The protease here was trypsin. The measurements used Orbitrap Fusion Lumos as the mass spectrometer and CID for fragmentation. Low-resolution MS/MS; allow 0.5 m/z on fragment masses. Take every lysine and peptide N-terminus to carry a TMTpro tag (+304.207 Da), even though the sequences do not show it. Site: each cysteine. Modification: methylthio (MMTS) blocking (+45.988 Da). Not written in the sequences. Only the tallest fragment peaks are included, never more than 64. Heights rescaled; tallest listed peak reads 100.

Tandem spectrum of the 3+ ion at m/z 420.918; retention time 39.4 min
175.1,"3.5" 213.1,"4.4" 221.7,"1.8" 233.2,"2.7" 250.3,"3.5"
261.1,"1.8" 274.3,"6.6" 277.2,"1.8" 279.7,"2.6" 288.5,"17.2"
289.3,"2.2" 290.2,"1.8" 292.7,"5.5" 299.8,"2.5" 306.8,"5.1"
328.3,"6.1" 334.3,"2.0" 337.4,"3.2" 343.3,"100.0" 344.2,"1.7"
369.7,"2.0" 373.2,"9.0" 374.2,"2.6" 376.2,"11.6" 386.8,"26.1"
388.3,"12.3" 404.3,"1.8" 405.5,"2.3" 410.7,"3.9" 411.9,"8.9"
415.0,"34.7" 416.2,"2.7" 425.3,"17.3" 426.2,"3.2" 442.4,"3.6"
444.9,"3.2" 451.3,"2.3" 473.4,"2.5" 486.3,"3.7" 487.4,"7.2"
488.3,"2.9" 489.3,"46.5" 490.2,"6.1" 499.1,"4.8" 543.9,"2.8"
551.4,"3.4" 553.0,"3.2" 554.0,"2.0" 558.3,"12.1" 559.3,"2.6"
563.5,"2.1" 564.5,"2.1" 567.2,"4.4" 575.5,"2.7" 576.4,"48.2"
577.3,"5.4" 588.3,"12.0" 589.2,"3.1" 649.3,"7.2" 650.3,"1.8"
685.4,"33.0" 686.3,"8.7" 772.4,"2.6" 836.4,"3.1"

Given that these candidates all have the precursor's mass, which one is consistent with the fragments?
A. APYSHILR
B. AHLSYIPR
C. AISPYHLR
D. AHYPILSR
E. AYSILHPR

C fits best. The counts of b and y ions that match are 6 for A, 4 for B, 15 for C, 6 for D and 3 for E.

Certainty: very high, 99%
Fragment matches:
175.1,y1
425.3,y3
588.3,y4
685.4,y5
343.3,y5^2
772.4,y6
386.8,y6^2
376.2,b1
489.3,b2
576.4,b3
836.4,b5
487.4,b6^2
543.9,b7^2
558.3,b3-H2O
415.0,prec-H2O^3
426.2,y3 iso1
490.2,b2 iso1
559.3,b3-H2O iso1
577.3,b3 iso1
589.2,y4 iso1
686.3,y5 iso1